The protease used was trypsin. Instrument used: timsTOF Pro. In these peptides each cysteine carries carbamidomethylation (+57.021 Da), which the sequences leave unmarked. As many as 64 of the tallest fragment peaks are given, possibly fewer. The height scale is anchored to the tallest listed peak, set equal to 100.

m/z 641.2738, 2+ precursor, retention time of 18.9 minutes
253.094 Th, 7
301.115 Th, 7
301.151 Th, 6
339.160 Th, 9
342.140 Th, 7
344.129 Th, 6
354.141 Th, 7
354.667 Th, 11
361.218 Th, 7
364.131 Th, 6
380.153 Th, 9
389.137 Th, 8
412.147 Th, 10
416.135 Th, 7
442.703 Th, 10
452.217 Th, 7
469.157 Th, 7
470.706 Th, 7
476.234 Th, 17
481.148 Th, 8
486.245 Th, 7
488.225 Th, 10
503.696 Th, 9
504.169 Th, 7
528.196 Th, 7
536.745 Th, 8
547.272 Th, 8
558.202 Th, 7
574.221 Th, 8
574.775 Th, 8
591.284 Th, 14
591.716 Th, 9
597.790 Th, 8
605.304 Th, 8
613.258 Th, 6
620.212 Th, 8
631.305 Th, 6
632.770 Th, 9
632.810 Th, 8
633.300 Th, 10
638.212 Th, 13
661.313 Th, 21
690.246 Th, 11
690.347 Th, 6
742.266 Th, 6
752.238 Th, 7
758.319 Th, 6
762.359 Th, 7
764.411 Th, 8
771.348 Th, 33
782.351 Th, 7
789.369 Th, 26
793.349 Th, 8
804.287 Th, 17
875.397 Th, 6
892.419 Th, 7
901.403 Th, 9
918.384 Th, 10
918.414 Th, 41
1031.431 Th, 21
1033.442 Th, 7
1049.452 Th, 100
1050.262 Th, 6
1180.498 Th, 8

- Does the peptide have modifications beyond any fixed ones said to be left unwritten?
  No, there is none to report.

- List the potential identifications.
  TMMEQNADDVK [99%]

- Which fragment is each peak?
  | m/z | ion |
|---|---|
| 301.115 | int(NAD) |
| 364.131 | b(3) |
| 476.234 | y(4) |
| 547.272 | y(5) |
| 661.313 | y(6) |
| 789.369 | y(7) |
| 918.414 | y(8) |
| 1031.431 | y(9)-H2O |
| 1049.452 | y(9) |
| 1180.498 | y(10) |

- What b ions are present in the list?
  b3.

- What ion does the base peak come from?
  The peak at m/z 1049.452 comes from y(9), that is, the last 9 residues (MEQNADDVK), charge 1+.